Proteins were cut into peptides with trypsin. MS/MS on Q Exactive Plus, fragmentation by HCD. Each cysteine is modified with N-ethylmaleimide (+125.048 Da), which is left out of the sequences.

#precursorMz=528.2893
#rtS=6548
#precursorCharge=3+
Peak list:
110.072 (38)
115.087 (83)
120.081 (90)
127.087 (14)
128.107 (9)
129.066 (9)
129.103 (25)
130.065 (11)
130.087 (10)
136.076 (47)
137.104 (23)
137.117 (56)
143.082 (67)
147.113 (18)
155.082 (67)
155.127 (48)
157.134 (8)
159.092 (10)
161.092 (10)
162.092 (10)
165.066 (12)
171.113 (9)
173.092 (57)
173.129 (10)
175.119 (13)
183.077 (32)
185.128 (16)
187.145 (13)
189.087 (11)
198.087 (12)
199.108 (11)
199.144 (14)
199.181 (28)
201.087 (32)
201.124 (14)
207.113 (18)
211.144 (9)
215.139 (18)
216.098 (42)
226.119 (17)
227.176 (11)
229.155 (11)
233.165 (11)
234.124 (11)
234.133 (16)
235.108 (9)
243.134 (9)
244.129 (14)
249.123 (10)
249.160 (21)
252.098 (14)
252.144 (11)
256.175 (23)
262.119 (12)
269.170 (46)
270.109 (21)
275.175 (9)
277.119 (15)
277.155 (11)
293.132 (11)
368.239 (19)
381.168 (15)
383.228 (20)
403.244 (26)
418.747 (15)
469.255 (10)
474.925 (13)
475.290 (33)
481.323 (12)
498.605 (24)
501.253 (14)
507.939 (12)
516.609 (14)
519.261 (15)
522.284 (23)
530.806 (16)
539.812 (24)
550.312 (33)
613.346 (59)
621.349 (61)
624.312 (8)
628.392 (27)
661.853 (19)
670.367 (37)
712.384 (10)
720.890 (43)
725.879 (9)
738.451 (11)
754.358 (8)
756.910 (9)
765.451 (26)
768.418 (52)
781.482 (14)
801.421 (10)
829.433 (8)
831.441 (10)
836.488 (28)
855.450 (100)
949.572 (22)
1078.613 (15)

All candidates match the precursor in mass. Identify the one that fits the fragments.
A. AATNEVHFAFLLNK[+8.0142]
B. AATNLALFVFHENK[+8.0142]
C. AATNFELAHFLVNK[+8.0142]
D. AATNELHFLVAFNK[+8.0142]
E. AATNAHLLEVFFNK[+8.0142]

Answer C: AATNFELAHFLVNK[+8.0142].

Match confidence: secure
Peak identities:
m/z 155.127: y1 +K[+8.0142]
m/z 269.170: y2 +N
m/z 368.239: y3 +V
m/z 481.323: y4 +L
m/z 628.392: y5 +F
m/z 765.451: y6 +H
m/z 383.228: y6²⁺
m/z 836.488: y7 +A
m/z 418.747: y7²⁺
m/z 949.572: y8 +L
m/z 475.290: y8²⁺
m/z 1078.613: y9 +E
m/z 539.812: y9²⁺
m/z 613.346: y10²⁺ +F
m/z 670.367: y11²⁺ +N
m/z 720.890: y12²⁺ +T
m/z 143.082: b2 +AA
m/z 244.129: b3 +T
m/z 137.117: y1-H2O
m/z 252.144: y2-NH3
m/z 530.806: y9-H2O²⁺
m/z 661.853: y11-NH3²⁺
m/z 712.384: y12-NH3²⁺
m/z 226.119: b3-H2O
m/z 115.087: a2
m/z 522.284: parent-H2O³⁺
m/z 469.255: internal LAHF
m/z 110.072: immonium H
m/z 120.081: immonium F